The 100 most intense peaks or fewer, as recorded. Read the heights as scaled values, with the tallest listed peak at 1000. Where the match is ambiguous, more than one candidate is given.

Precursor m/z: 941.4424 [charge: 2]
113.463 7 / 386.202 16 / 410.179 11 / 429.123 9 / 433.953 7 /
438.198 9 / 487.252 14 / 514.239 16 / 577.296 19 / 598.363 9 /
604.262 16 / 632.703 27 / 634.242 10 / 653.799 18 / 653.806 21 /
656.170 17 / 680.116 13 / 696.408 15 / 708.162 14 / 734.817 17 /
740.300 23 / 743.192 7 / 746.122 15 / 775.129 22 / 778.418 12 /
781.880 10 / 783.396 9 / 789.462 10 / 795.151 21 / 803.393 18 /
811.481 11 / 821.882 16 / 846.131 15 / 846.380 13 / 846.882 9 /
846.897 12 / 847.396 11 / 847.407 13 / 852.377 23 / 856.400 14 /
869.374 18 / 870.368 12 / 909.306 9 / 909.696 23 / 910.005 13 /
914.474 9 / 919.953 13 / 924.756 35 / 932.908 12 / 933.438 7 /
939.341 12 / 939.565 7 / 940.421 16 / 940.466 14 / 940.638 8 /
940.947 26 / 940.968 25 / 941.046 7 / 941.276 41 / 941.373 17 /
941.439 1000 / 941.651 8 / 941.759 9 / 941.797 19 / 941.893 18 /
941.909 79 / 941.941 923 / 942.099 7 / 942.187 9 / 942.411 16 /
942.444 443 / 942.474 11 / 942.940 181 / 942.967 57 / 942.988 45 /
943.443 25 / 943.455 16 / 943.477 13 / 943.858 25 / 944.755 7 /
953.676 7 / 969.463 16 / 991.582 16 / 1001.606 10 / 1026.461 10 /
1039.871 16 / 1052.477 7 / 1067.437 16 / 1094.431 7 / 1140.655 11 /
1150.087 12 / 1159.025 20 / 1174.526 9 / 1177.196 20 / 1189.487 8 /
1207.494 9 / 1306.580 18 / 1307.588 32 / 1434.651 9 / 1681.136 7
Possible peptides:
  PPQDGEDEPELVQKETA, 0.90
Molecular formula: C79H124N20O33
Monoisotopic mass: 1880.8640 Da
Backbone bonds with an ion: 7 of 16
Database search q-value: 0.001
Observed mass: 1880.870 Da
Annotation:
b4	438.198
b14^2	781.880
b15^2	846.380
b15^2+i	846.882
prec-17^2	932.908
prec^2	941.439
b10	1094.431
b11-18	1189.487
b11	1207.494
b12	1306.580
b13	1434.651

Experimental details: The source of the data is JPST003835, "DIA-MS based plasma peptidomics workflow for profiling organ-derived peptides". Source organism: Mus musculus. Experimental condition: material: liver; extract: endogenous peptide extract. Digestion: none; peptides measured without protease treatment. The data come from timsTOF HT.